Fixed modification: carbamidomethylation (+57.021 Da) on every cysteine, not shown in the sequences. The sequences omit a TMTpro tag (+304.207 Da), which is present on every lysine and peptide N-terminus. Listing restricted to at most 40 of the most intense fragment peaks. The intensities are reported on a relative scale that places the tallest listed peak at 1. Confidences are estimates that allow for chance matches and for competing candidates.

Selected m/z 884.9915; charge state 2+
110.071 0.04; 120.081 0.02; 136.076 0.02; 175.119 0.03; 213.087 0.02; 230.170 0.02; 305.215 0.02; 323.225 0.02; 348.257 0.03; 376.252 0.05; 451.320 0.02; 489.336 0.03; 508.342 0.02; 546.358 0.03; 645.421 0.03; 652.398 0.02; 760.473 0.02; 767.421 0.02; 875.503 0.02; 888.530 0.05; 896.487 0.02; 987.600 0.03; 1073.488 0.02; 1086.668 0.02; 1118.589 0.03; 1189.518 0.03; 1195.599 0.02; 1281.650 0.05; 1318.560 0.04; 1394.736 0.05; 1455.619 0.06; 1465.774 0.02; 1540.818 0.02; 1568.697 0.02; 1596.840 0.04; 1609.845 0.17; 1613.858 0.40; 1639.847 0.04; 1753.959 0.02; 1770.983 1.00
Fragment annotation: y1 +R (175.119), b1 +A (376.252), b2 +L (489.336), b3 +Y (652.398), b8-17 (1195.599), a1 (348.257), Y immonium (136.076), whole tag (305.215)
Candidate peptides:
1. ALYNETESLLVGR - fairly high, 90%
PTMs: only the fixed ones; Theoretical neutral mass: 1767.9692 Da; Error: -0.4 ppm; Backbone bonds with an ion: 4 of 12; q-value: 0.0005; Precursor neutral mass: 1767.968 Da; Stretches of unproven order: N4-G12

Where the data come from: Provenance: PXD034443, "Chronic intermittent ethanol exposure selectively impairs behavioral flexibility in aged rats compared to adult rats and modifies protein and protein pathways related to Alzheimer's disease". The biological material was derived from Rattus norvegicus. The sample: material: hippocampus; time: young adult (8 weeks old at start); tmt mix: ethanol gavage and water gavage rats; fraction: 1. Proteolysis: trypsin. Source instrument: Q Exactive HF.